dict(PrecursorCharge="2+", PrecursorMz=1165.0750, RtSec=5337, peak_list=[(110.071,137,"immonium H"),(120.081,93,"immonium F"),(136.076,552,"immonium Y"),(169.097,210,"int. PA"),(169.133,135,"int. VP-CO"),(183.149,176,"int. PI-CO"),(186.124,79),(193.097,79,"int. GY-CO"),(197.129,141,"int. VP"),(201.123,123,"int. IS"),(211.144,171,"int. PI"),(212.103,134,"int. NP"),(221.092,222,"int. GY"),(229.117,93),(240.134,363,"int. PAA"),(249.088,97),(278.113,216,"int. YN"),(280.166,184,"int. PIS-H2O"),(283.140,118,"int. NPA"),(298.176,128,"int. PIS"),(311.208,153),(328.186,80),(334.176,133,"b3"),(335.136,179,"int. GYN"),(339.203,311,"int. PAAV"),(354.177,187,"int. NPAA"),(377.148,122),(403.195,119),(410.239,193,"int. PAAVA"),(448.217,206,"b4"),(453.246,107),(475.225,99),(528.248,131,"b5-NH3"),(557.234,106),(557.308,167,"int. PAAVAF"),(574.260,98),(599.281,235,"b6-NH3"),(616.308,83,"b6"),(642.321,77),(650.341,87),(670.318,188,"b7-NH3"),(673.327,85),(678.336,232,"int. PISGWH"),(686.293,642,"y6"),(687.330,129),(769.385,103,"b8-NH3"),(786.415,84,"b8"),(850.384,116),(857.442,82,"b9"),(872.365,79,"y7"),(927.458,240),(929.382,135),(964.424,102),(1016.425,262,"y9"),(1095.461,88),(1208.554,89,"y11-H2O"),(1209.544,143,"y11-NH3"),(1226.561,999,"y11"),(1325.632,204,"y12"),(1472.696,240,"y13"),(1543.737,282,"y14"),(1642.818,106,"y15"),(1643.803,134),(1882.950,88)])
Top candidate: IGYNPAAVAFVPISGWHGDNML
Assignment confidence: 99%
PTMs: none; Elemental formula: C108H157N27O29S; Calculated monoisotopic mass: 2328.1361 Da; Precursor mass error: -0.3 ppm; Intensity explained: 78%; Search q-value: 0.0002; Protein: Elongation factor 1-alpha 1 (eEF1alpha1, P08736); Protein's organism: Drosophila melanogaster; Neutral mass: 2328.135 Da; Peptide ends: one end was not made by the enzyme; Stretches of unproven order: I1-Y3, P5-A6, P12-I13, S14-G15, H17-L22

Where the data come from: Sample origin: Drosophila melanogaster. Digestion enzyme: trypsin. Measured on Q Exactive (HCD).